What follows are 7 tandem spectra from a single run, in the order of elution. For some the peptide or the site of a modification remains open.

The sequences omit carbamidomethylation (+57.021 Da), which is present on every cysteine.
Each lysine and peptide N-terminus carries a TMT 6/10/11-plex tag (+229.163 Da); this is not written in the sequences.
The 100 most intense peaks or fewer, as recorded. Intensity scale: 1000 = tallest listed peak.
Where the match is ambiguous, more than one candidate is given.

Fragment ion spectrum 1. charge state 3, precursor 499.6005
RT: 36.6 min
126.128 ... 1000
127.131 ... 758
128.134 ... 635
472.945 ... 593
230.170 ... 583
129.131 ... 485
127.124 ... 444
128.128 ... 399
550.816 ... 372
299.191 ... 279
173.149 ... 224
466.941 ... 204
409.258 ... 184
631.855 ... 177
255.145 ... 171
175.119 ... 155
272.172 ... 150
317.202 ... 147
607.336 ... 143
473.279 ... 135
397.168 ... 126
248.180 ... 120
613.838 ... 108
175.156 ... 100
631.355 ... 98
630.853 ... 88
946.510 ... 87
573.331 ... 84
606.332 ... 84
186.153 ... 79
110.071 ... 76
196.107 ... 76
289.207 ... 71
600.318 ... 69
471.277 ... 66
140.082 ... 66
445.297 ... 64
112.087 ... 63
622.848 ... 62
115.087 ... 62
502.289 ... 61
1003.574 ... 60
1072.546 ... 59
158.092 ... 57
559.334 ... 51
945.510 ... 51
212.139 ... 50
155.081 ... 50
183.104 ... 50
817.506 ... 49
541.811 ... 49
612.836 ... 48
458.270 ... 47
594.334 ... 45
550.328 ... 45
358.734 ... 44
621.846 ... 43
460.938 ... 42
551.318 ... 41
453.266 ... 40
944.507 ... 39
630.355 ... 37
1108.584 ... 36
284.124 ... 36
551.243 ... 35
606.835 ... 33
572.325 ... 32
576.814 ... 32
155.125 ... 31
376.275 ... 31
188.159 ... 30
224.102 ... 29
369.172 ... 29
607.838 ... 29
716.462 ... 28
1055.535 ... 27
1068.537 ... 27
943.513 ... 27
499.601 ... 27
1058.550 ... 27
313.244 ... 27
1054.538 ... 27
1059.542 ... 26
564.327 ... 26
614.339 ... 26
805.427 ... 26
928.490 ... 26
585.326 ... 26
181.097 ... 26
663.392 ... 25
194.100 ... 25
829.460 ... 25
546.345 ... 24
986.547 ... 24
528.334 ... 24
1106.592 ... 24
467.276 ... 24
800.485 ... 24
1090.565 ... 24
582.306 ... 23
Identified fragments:
* 112.087 = immonium R-NH3
* 126.128 = reporter ion
* 127.124 = reporter ion
* 127.131 = reporter ion
* 128.128 = reporter ion
* 128.134 = reporter ion
* 129.131 = reporter ion
* 158.092 = y1-NH3
* 175.119 = y1
* 230.170 = tag ion
* 255.145 = y2-NH3
* 272.172 = y2
* 284.124 = internal PGE
* 358.734 = y4 2+
* 369.172 = a1
* 397.168 = b1
* 409.258 = y5 2+
* 453.266 = b3-H3PO4
* 466.941 = precursor-H3PO4 3+
* 467.276 = precursor-H3PO4 3+ iso1
* 499.601 = precursor 3+
* 502.289 = y7 2+
* 528.334 = internal TSK-H2O
* 541.811 = y8-H2O 2+
* 546.345 = internal TSK
* 550.816 = y8 2+
* 551.243 = b3
* 551.318 = y8 2+ iso1
* 564.327 = b7-H3PO4 2+
* 582.306 = b4-H3PO4
* 716.462 = y4
* 800.485 = y5-NH3
* 817.506 = y5
* 829.460 = internal PGETSK
* 986.547 = y7-NH3
* 1003.574 = y7
Peptide call: S(ph)PGETSKPR (firm)
Formula: C55[13C]8H108N15[15N]2O22P | Monoisotopic mass: 1495.7802 Da | Error: -0.3 ppm | Protein match: NSFL1 cofactor p47 (NSFL1C, Q9UNZ2) | Measured neutral mass: 1495.780 Da

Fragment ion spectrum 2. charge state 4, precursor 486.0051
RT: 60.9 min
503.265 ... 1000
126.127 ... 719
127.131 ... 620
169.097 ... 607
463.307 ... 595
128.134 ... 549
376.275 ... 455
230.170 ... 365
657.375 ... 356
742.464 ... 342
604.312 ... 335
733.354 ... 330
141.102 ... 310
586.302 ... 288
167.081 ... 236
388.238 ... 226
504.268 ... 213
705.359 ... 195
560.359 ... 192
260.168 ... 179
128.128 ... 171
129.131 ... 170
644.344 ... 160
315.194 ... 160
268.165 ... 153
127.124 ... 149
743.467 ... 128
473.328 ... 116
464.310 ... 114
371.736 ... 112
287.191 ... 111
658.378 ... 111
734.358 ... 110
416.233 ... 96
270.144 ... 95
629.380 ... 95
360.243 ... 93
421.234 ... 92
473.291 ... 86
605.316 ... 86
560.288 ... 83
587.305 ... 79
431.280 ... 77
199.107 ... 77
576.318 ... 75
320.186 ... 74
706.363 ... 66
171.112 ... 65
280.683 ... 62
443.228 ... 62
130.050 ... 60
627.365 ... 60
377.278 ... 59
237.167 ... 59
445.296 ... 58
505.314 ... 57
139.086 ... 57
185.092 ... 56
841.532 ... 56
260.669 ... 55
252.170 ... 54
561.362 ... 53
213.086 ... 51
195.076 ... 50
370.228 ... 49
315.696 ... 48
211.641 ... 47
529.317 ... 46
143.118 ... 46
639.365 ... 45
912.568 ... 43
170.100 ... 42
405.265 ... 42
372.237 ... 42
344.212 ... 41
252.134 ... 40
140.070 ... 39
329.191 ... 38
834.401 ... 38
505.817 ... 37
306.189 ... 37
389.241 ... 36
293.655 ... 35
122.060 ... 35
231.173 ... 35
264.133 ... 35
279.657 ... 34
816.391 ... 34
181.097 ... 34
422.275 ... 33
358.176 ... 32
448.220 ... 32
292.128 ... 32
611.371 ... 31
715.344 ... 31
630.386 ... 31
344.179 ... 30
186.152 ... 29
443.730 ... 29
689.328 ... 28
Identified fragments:
* 126.127 = reporter ion
* 127.124 = reporter ion
* 127.131 = reporter ion
* 128.128 = reporter ion
* 128.134 = reporter ion
* 129.131 = reporter ion
* 141.102 = internal PA-CO
* 143.118 = internal AV-CO
* 167.081 = internal PS-H2O
* 169.097 = internal PA
* 170.100 = internal PA iso1
* 171.112 = internal AV
* 181.097 = internal TP-H2O
* 185.092 = internal PS
* 199.107 = internal TP
* 230.170 = tag ion
* 231.173 = tag ion iso1
* 252.134 = internal TPA-H2O
* 268.165 = internal PAV
* 270.144 = internal TPA
* 280.683 = y3 2+
* 287.191 = b1
* 315.194 = y4-H3PO4 2+
* 315.696 = y4-H3PO4 2+ iso1
* 360.243 = a2
* 370.228 = b2-H2O
* 371.736 = y5-H3PO4 2+
* 372.237 = y5-H3PO4 2+ iso1
* 376.275 = y1
* 377.278 = y1 iso1
* 388.238 = b2
* 389.241 = b2 iso1
* 445.296 = y2-H2O
* 463.307 = y2
* 464.310 = y2 iso1
* 503.265 = b3
* 504.268 = b3 iso1
* 505.314 = y8-H3PO4 2+
* 505.817 = y8-H3PO4 2+ iso1
* 560.359 = y3
* 561.362 = y3 iso1
* 576.318 = a4
* 586.302 = b4-H2O
* 587.305 = b4-H2O iso1
* 604.312 = b4
* 605.316 = b4 iso1
* 629.380 = y4-H3PO4
* 630.386 = y4-H3PO4 iso1
* 715.344 = b5-NH3
* 742.464 = y5-H3PO4
* 743.467 = y5-H3PO4 iso1
* 816.391 = b6-NH3
* 841.532 = y6-H3PO4
* 912.568 = y7-H3PO4
Peptide call: GTDTQTPAVLS(ph)PSK with an M+1 precursor (good)
Formula: C75[13C]8H141N18[15N]2O30P | Monoisotopic mass: 1939.0069 Da | Protein match: 28S rRNA (cytosine(4447)-C(5))-methyltransferase (NOP2, P46087) | Measured neutral mass: 1939.991 Da (M+1 peak)

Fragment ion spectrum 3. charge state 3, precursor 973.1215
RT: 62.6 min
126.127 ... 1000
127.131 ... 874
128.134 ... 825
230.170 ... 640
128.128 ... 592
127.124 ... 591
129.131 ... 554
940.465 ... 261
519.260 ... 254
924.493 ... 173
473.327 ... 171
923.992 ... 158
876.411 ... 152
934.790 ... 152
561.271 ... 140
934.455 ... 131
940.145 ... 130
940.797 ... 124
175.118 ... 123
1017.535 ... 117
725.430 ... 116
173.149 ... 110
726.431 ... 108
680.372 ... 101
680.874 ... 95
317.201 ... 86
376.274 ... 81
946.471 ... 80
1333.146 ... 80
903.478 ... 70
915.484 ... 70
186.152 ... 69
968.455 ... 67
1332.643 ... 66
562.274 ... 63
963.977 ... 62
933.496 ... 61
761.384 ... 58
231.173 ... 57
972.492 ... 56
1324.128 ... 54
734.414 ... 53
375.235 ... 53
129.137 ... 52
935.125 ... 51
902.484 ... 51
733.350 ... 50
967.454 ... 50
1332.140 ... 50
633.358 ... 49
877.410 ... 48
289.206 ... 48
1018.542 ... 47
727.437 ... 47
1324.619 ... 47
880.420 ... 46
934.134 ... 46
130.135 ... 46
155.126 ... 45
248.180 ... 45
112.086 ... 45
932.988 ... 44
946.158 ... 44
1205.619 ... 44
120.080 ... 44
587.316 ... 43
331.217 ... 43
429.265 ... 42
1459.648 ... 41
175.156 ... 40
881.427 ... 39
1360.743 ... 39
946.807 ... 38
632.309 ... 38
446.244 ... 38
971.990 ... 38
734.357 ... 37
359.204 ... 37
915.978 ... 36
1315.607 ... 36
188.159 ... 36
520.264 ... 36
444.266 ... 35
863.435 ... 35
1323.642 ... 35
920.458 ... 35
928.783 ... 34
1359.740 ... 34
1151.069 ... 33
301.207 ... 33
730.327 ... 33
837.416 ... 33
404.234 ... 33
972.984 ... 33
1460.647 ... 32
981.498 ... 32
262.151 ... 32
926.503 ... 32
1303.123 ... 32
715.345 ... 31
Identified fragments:
* 112.086 = immonium R-NH3
* 126.127 = reporter ion
* 127.124 = reporter ion
* 127.131 = reporter ion
* 128.128 = reporter ion
* 128.134 = reporter ion
* 129.131 = reporter ion
* 129.137 = reporter ion
* 130.135 = reporter ion
* 230.170 = tag ion
* 231.173 = tag ion iso1
* 289.206 = a1
* 317.201 = b1
* 376.274 = y1
* 404.234 = b2
* 473.327 = y2
* 519.260 = b3
* 520.264 = b3 iso1
* 587.316 = y7 2+
* 633.358 = y3
* 680.372 = y9 2+
* 680.874 = y9 2+ iso1
* 730.327 = b11-H3PO4 2+
* 734.414 = y4
* 761.384 = b5
* 876.411 = b6
* 877.410 = b6 iso1
* 1017.535 = y6
* 1018.542 = y6 iso1
* 1359.740 = y9
* 1360.743 = y9 iso1
* 1459.648 = b11-H3PO4
* 1460.647 = b11-H3PO4 iso1
Peptide call: SSDLEDNRS(ph)EDSVRPWTCPK with an M+1 precursor (firm)
Formula: C113[13C]8H193N32[15N]2O45PS | Monoisotopic mass: 2915.3526 Da | Protein match: Signal-induced proliferation-associated 1-like protein 1 (SIPA1L1, O43166) | Measured neutral mass: 2916.343 Da (M+1 peak)

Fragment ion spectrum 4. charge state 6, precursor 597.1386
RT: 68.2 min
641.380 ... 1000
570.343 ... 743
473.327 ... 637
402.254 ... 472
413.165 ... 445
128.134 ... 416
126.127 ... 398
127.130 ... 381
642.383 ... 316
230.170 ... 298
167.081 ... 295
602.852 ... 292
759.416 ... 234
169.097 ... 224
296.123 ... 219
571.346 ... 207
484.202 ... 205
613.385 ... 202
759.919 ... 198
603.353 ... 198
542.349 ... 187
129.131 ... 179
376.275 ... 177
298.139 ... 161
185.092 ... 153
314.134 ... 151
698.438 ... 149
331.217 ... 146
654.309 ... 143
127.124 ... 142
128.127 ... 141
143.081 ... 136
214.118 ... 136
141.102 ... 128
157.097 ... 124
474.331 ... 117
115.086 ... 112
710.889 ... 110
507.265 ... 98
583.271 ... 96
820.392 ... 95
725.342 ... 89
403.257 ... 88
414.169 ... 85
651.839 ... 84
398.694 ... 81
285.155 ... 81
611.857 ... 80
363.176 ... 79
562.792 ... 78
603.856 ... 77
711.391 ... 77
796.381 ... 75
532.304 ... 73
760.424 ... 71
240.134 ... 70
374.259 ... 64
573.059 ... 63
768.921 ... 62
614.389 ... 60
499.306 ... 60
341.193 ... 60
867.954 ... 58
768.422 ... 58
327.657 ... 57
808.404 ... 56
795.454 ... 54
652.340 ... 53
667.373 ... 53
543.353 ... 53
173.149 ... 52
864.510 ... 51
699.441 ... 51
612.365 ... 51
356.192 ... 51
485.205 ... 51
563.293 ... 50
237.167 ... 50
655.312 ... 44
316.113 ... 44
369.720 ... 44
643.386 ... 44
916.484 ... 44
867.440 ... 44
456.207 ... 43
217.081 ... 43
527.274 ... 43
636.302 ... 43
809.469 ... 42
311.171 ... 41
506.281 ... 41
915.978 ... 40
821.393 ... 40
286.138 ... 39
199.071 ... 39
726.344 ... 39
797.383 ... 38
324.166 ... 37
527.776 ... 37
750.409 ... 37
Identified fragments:
* 115.086 = internal AA-CO
* 126.127 = reporter ion
* 127.124 = reporter ion
* 127.130 = reporter ion
* 128.127 = reporter ion
* 128.134 = reporter ion
* 129.131 = reporter ion
* 141.102 = internal AP-CO
* 143.081 = internal AA
* 157.097 = internal PS-CO
* 167.081 = internal PS-H2O
* 169.097 = internal AP
* 185.092 = internal PS
* 199.071 = internal SE-H2O
* 214.118 = internal AAA
* 217.081 = internal SE
* 230.170 = tag ion
* 237.167 = y2 2+
* 240.134 = internal APA
* 285.155 = internal AAAA
* 286.138 = internal DAV
* 296.123 = internal PSE-H2O
* 298.139 = internal PAE
* 311.171 = internal APAA
* 314.134 = internal PSE
* 316.113 = internal AED
* 331.217 = b1
* 341.193 = internal PSR
* 374.259 = a2
* 376.275 = y1
* 402.254 = b2
* 403.257 = b2 iso1
* 413.165 = internal PAED
* 414.169 = internal PAED iso1
* 473.327 = y2
* 474.331 = y2 iso1
* 484.202 = internal PAEDA
* 485.205 = internal PAEDA iso1
* 499.306 = b3
* 542.349 = a4
* 543.353 = a4 iso1
* 570.343 = b4
* 571.346 = b4 iso1
* 583.271 = internal PAEDAV
* 602.852 = y9-H3PO4 2+
* 603.353 = y9-H3PO4 2+ iso1
* 603.856 = y9-H3PO4 2+ iso2
* 613.385 = a5
* 614.389 = a5 iso1
* 641.380 = b5
* 642.383 = b5 iso1
* 643.386 = b5 iso2
* 651.839 = y9 2+
* 652.340 = y9 2+ iso1
* 667.373 = y10-H3PO4 2+
* 698.438 = y4
* 699.441 = y4 iso1
* 710.889 = y11-H3PO4 2+
* 711.391 = y11-H3PO4 2+ iso1
* 759.416 = y12-H3PO4 2+
* 759.919 = y12-H3PO4 2+ iso1
* 760.424 = y12-H3PO4 2+ iso2
* 808.404 = y12 2+
* 809.469 = b7
* 864.510 = y6-H3PO4
* 915.978 = y15-H3PO4 2+
* 916.484 = y15-H3PO4 2+ iso1
Peptide call: TAPAAPAEDAVAAAAAAPSEPSEPSRPS(ph)PQPK (good); alternatively TAPAAPAEDAVAAAAAAPSEPSEPS(ph)RPSPQPK (speculative)
Formula: C146[13C]8H248N39[15N]2O54P | Monoisotopic mass: 3576.7867 Da | Error: +0.3 ppm | Protein match: Pleckstrin homology-like domain family A member 2 (PHLDA2, Q53GA4) | Measured neutral mass: 3576.788 Da

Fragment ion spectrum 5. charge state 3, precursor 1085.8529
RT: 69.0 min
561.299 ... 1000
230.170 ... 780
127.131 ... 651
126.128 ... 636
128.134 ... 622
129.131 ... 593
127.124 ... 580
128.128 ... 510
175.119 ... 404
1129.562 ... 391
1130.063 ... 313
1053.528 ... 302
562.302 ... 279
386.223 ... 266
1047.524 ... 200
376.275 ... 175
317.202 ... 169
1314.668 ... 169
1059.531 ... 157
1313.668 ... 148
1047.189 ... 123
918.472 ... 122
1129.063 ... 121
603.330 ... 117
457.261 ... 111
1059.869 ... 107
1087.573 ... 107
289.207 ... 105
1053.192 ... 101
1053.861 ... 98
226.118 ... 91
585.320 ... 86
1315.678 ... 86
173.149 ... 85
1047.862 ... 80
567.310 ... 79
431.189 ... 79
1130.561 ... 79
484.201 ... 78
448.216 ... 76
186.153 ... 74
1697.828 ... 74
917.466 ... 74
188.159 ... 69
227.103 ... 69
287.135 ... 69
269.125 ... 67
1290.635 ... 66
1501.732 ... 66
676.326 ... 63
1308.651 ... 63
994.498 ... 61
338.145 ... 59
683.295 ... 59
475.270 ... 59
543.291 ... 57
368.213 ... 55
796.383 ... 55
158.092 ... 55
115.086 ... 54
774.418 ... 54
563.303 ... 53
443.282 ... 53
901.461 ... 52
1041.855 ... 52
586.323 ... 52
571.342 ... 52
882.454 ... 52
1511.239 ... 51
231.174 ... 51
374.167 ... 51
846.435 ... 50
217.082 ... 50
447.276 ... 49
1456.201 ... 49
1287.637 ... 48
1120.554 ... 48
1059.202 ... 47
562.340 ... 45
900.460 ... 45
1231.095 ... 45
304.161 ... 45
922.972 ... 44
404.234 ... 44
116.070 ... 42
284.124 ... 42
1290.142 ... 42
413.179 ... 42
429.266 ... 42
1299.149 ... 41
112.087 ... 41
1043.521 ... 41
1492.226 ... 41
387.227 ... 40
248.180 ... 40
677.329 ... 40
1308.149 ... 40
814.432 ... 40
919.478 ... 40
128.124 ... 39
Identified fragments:
* 112.087 = immonium R-NH3
* 126.128 = reporter ion
* 127.124 = reporter ion
* 127.131 = reporter ion
* 128.124 = reporter ion
* 128.128 = reporter ion
* 128.134 = reporter ion
* 129.131 = reporter ion
* 158.092 = y1-NH3
* 175.119 = y1
* 217.082 = internal SE
* 227.103 = internal PE
* 230.170 = tag ion
* 231.174 = tag ion iso1
* 284.124 = internal PEG
* 287.135 = y2-NH3
* 289.207 = a1
* 304.161 = y2
* 317.202 = b1
* 374.167 = y3-NH3
* 386.223 = b2-H3PO4
* 387.227 = b2-H3PO4 iso1
* 431.189 = y4-NH3
* 448.216 = y4
* 457.261 = b3-H3PO4
* 484.201 = b2
* 543.291 = y5-H2O
* 561.299 = y5
* 562.302 = y5 iso1
* 563.303 = y5 iso2
* 585.320 = b4-H3PO4
* 586.323 = b4-H3PO4 iso1
* 676.326 = y6
* 677.329 = y6 iso1
* 683.295 = b4
* 796.383 = b5
* 846.435 = y8
* 900.460 = b7-H3PO4
* 901.461 = b7-H3PO4 iso1
* 917.466 = y9
* 918.472 = y9 iso1
* 919.478 = y9 iso2
* 1043.521 = y22 2+
* 1087.573 = y11
* 1120.554 = b22-H3PO4 2+
* 1129.063 = y24 2+
* 1129.562 = y24 2+ iso1
* 1130.063 = y24 2+ iso2
* 1130.561 = y24 2+ iso3
* 1313.668 = y13
* 1314.668 = y13 iso1
* 1315.678 = y13 iso2
Peptide call: SS(ph)AQLSDGNVGSGATGSRPEGLAAVDIGSER with an M+1 precursor (good); alternatively SSAQLS(ph)DGNVGSGATGSRPEGLAAVDIGSER with an M+1 precursor (speculative)
Formula: C126[13C]4H218N40[15N]O54P | Monoisotopic mass: 3253.5415 Da | Protein match: Zinc finger protein 185 (ZNF185, O15231) | Measured neutral mass: 3254.537 Da (M+1 peak)

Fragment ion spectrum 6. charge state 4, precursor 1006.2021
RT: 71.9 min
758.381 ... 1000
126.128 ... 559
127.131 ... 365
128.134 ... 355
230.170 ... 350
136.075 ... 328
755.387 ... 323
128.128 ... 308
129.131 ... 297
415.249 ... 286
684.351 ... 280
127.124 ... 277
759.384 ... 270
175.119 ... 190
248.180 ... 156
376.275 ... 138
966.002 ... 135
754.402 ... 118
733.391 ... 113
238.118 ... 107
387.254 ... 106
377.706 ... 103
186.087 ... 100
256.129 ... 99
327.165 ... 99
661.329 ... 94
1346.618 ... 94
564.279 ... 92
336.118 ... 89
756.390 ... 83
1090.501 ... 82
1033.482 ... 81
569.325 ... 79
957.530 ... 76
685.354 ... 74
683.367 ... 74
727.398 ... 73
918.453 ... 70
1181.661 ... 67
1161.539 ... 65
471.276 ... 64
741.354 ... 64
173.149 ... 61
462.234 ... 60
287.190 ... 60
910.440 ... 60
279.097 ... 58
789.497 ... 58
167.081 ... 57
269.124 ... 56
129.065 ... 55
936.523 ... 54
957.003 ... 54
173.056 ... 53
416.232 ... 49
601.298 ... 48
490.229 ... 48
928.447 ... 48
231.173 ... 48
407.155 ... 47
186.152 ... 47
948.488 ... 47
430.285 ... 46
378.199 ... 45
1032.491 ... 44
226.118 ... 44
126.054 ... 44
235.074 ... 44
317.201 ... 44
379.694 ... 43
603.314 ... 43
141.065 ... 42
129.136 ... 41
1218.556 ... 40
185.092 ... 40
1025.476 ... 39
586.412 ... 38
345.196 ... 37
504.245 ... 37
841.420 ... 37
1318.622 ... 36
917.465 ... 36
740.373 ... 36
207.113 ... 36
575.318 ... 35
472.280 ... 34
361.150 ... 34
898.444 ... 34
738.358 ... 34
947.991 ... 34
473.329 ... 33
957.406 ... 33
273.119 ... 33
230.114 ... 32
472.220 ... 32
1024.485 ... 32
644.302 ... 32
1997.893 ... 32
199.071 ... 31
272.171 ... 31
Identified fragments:
* 126.128 = reporter ion
* 127.124 = reporter ion
* 127.131 = reporter ion
* 128.128 = reporter ion
* 128.134 = reporter ion
* 129.065 = internal GA
* 129.131 = reporter ion
* 129.136 = reporter ion
* 136.075 = immonium Y
* 167.081 = internal PS-H2O
* 173.056 = internal GN(deam)
* 175.119 = y1
* 185.092 = internal PS
* 186.087 = internal GQ
* 226.118 = internal QP
* 230.114 = internal SAA
* 230.170 = tag ion
* 231.173 = tag ion iso1
* 235.074 = internal SM(ox)
* 238.118 = internal PSA-H2O
* 256.129 = internal PSA
* 273.119 = internal ANS
* 279.097 = internal YD
* 287.190 = b1
* 327.165 = internal PSAA
* 336.118 = internal YDG
* 379.694 = y6 2+
* 387.254 = a2
* 407.155 = internal GN(deam)AY
* 415.249 = b2
* 490.229 = internal PSAAY
* 564.279 = y4
* 569.325 = b4
* 603.314 = internal PSAAYL
* 644.302 = y5-NH3
* 661.329 = y5
* 684.351 = b5
* 685.354 = b5 iso1
* 727.398 = a6
* 738.358 = b6-NH3
* 740.373 = y6-H2O
* 741.354 = y6-NH3
* 755.387 = b6
* 756.390 = b6 iso1
* 758.381 = y6
* 759.384 = y6 iso1
* 841.420 = y7-H2O
* 918.453 = b7
* 928.447 = y8-H2O
* 1033.482 = b8
* 1090.501 = b9
* 1161.539 = b10
* 1218.556 = b11
* 1318.622 = a12
* 1346.618 = b12
Peptide call: GQPGN(deam)AYDGAGQPSAAYLSM(ox)S(ph)QGAVANANSTPPPYER with an M+1 precursor (good)
Formula: C165[13C]4H256N46[15N]O63PS | Monoisotopic mass: 4019.7836 Da | Protein match: RNA-binding protein 14 (RBM14, Q96PK6) | Measured neutral mass: 4020.779 Da (M+1 peak)

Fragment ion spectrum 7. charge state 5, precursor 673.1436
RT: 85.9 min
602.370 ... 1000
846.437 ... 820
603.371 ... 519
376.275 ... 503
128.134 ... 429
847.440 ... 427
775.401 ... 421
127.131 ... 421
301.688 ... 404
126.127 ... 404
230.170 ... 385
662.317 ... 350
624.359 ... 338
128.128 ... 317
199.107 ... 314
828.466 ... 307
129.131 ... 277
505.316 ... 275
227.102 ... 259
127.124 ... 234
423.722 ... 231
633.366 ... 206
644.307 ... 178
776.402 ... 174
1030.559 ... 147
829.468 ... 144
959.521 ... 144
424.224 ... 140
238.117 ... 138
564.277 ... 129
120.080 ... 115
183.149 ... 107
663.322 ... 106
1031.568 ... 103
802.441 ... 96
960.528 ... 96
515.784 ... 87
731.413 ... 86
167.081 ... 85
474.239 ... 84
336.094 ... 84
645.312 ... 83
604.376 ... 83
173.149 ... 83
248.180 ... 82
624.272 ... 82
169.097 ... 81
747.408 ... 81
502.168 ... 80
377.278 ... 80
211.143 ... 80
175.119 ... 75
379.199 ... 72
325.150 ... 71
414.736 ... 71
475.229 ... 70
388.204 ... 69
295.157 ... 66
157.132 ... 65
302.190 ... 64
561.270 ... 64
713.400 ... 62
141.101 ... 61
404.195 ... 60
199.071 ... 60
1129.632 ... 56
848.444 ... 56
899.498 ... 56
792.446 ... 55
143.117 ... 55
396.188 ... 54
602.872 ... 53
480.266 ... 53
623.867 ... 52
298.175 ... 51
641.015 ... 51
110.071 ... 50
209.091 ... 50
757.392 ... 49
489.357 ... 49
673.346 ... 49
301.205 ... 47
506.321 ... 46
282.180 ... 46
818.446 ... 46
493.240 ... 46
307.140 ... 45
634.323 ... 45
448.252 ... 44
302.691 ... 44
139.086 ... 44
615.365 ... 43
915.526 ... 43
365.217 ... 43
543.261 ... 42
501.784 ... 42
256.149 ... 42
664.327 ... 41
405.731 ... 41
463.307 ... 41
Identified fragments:
* 126.127 = reporter ion
* 127.124 = reporter ion
* 127.131 = reporter ion
* 128.128 = reporter ion
* 128.134 = reporter ion
* 129.131 = reporter ion
* 141.101 = internal PA-CO
* 169.097 = internal PA
* 183.149 = internal PL-CO
* 199.107 = internal TP
* 209.091 = internal PE-H2O
* 211.143 = internal PL
* 227.102 = internal PE
* 230.170 = tag ion
* 282.180 = internal PLA
* 301.688 = y3 2+
* 302.190 = y3 2+ iso1
* 302.691 = y3 2+ iso2
* 376.275 = y1
* 377.278 = y1 iso1
* 405.731 = y5-H2O 2+
* 414.736 = y5 2+
* 474.239 = b2
* 505.316 = y2
* 506.321 = y2 iso1
* 543.261 = b3-H2O
* 561.270 = b3
* 602.370 = y3
* 603.371 = y3 iso1
* 604.376 = y3 iso2
* 634.323 = a4
* 644.307 = b4-H2O
* 645.312 = b4-H2O iso1
* 662.317 = b4
* 663.322 = b4 iso1
* 664.327 = b4 iso2
* 713.400 = y4-H2O
* 731.413 = y4
* 747.408 = a5
* 757.392 = b5-H2O
* 775.401 = b5
* 776.402 = b5 iso1
* 818.446 = a6
* 828.466 = y5
* 829.468 = y5 iso1
* 846.437 = b6
* 847.440 = b6 iso1
* 848.444 = b6 iso2
* 899.498 = y6
* 959.521 = b7
* 960.528 = b7 iso1
* 1030.559 = b8
* 1031.568 = b8 iso1
* 1129.632 = b9
Peptide call: EDSTLALAVGSES(ph)PLATPASPSAAPEPEK with an M+1 precursor (tentative); alternatively EDSTLALAVGS(ph)ESPLATPASPSAAPEPEK with an M+1 precursor (speculative); alternatively EDSTLALAVGSESPLAT(ph)PASPSAAPEPEK with an M+1 precursor (speculative); alternatively EDSTLALAVGSESPLATPAS(ph)PSAAPEPEK with an M+1 precursor (speculative)
Protein match: Uncharacterized protein KIAA1671 (KIAA1671, Q9BY89) | Measured neutral mass: 3360.682 Da (M+1 peak)

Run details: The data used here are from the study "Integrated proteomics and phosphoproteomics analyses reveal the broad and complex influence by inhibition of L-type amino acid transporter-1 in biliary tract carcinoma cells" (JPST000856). The biological source of the sample is Homo sapiens. Cells treated with JPH203 for 1 day; proteins digested, TMT-labelled, phosphopeptides enriched by immobilized metal affinity chromatography (IMAC) or whole proteome analysed; fractionated; LC-MS/MS on Q Exactive with MS2-based TMT quantitation. Sample conditions: strain: HuCCT1; material: biliary tract cancer cells; extract: IMAC phosphopeptide enrichment. Digestion was done with trypsin. Instrument | Q Exactive.